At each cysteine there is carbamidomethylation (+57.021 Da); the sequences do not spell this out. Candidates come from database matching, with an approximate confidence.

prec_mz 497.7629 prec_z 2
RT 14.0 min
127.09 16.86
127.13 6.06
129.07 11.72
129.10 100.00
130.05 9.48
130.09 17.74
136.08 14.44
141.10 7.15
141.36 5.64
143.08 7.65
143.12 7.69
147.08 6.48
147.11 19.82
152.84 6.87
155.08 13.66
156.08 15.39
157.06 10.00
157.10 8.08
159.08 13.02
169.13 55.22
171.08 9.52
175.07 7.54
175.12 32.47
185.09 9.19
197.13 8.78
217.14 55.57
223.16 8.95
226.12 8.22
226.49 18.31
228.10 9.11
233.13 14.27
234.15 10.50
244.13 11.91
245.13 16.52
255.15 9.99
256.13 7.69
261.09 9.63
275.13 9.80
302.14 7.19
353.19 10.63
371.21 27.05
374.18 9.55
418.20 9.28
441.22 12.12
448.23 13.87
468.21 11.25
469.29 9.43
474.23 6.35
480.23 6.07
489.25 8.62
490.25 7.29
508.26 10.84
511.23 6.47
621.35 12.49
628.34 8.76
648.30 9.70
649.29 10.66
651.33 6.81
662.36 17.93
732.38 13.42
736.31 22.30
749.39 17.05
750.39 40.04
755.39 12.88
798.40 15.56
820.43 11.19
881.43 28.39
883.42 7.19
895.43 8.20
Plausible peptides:
1. IMELHHSK (confidence 0.99)
Chemical formula: C43H71N13O12S
Monoisotopic mass: 993.5066 Da
Share of listed intensity explained: 40%
Order taken from the database: none
Fragment matches:
ion	m/z
y1 +K	147.11
y2 +S	234.15
y3 +H	371.21
y4 +H	508.26
y5 +L	621.35
y6 +E	750.39
y7 +M	881.43
y7^2	441.22
b2 +IM	245.13
b3 +E	374.18
y1-18	129.10
y1-17	130.09
y3-18	353.19
y6-18	732.38
a2	217.14
prec-17^2	489.25
internal MELH	511.23

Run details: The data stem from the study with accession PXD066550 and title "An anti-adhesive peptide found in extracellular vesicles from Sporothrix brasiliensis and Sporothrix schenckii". The sample was sourced from Sporothrix sp. The enzyme used for digestion was trypsin. Fragmentation by HCD; spectra measured on Orbitrap Exploris 480.